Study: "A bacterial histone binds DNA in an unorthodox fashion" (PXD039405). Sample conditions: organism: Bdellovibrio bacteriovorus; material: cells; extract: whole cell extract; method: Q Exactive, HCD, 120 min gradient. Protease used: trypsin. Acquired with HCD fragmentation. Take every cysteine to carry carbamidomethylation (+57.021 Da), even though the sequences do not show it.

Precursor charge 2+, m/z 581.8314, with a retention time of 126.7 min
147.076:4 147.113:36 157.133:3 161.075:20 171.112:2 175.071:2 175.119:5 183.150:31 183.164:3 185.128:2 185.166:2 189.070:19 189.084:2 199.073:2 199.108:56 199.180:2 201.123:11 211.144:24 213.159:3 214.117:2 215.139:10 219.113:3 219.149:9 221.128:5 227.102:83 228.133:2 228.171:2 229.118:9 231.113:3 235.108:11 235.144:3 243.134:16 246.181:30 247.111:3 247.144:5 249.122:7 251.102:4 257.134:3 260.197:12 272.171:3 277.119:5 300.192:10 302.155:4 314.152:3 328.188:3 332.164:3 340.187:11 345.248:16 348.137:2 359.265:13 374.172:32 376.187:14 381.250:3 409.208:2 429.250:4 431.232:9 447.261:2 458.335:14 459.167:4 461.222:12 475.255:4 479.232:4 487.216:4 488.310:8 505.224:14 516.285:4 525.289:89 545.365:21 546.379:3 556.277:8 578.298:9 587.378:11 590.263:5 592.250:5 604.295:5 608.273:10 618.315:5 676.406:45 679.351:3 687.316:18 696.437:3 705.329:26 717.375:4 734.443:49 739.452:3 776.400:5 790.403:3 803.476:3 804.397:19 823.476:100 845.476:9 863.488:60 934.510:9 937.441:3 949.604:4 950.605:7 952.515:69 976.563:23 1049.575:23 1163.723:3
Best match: LPEFMSLVVK
Certainty: confident, 99%
Mods: none | Calculated mass: 1161.6468 Da | Mass error: +1.3 ppm | Share of listed intensity explained: 60% | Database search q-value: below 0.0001 | From protein: Uncharacterized protein (Bd3010, Q6MIY4) | Organism: Bdellovibrio bacteriovorus | Measured neutral mass: 1161.648 Da
Peak identities: [(147.113, "y1"), (183.150, "a2"), (185.166, "int. LV-CO"), (199.108, "int. PE-CO"), (201.123, "int. SL"), (211.144, "b2"), (213.159, "int. LV"), (227.102, "int. PE"), (228.171, "y2-H2O"), (246.181, "y2"), (249.122, "int. EF-CO"), (277.119, "int. EF"), (300.192, "int. SLV"), (314.152, "int. MSL-H2O"), (332.164, "int. MSL"), (340.187, "b3"), (345.248, "y3"), (374.172, "int. PEF"), (431.232, "int. MSLV"), (458.335, "y4"), (479.232, "int. FMSL"), (516.285, "y9-H2O 2+"), (525.289, "y9 2+"), (545.365, "y5"), (676.406, "y6"), (687.316, "b6-H2O"), (705.329, "b6"), (823.476, "y7"), (934.510, "y8-H2O"), (952.515, "y8"), (1049.575, "y9")]
Probable second peptide in the scan: GMIEFVEVLK, 2+, precursor 582.82. Ions: b2 189.070, y2 260.197, b3 302.155, y3 359.265, y4 488.310, y5 587.378, y6 734.443, y7 863.488